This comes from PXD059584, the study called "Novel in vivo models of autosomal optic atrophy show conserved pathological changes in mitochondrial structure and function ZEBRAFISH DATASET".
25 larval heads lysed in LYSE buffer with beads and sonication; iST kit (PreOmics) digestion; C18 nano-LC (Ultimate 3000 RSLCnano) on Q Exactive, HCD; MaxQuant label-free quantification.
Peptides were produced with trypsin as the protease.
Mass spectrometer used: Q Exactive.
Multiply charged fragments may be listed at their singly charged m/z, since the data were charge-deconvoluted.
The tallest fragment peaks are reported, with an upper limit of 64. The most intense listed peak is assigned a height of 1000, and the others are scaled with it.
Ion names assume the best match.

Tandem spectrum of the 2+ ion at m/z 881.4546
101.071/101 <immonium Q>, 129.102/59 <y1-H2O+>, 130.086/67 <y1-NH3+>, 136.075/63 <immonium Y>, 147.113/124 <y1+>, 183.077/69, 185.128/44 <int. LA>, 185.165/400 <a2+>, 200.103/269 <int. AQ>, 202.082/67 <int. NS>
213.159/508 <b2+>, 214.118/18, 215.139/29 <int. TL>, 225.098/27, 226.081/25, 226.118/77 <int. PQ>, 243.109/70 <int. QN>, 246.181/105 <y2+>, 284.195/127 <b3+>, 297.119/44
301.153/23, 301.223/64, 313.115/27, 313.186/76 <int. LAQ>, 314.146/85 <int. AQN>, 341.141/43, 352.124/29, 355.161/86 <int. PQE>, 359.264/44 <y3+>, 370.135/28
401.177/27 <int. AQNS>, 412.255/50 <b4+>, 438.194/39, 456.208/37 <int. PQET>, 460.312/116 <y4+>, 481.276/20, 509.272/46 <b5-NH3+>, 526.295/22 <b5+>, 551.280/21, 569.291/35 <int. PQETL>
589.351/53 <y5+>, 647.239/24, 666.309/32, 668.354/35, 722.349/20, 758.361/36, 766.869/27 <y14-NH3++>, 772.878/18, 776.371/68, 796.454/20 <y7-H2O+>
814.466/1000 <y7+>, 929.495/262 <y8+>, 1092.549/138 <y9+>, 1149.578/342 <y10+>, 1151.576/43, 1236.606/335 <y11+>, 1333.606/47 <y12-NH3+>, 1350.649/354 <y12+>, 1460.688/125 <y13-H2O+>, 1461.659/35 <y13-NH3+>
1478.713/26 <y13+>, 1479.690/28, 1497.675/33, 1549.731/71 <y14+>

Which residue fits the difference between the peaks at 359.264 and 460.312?
Gap 101.048: threonine (T), residue mass 101.048.

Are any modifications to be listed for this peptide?
No modifications to list.

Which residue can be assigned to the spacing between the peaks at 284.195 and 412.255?
That is a gap of 128.060, so it matches glutamine (Q) (residue mass 128.059).

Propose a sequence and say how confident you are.
1. VLAQNSGYDPQETLVK (0.99)